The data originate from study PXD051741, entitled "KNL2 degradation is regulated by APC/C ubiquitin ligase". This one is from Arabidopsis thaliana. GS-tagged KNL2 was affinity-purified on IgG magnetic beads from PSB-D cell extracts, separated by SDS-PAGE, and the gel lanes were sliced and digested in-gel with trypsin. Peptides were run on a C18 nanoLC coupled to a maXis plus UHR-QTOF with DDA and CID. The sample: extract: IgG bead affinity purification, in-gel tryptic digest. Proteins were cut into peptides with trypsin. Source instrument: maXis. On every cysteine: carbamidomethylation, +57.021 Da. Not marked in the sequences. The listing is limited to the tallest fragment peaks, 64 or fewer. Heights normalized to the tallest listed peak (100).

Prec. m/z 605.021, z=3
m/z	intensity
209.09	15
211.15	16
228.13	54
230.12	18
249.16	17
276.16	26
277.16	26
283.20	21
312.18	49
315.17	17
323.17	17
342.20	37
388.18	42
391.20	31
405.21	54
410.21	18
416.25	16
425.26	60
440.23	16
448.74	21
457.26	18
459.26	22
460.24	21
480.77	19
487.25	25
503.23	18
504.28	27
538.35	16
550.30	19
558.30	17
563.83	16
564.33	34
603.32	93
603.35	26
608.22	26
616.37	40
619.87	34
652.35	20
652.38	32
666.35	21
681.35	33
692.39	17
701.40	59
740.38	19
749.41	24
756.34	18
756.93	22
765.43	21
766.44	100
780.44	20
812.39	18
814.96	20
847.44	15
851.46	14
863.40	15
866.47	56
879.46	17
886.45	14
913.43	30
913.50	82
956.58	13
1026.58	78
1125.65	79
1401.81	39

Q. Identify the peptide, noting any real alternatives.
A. AIVQYIVLFNNILHR
How sure: high

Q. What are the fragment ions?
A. 766.44: y6+; 913.50: y7+; 1125.65: y9+; 1026.58: y8+; 425.26: y3+; 701.40: y11++; 405.21: QYI internal; 312.18: y2+; 1401.81: y11+; 619.87: y10++; 652.38: y5+; 391.20: VQY internal; 749.41: y6-NH3+; 756.93: y12-NH3++; 448.74: y7-NH3++; 765.43: y12++; 814.96: y13++; 457.26: y7++; 558.30: b5-NH3+; 538.35: y4+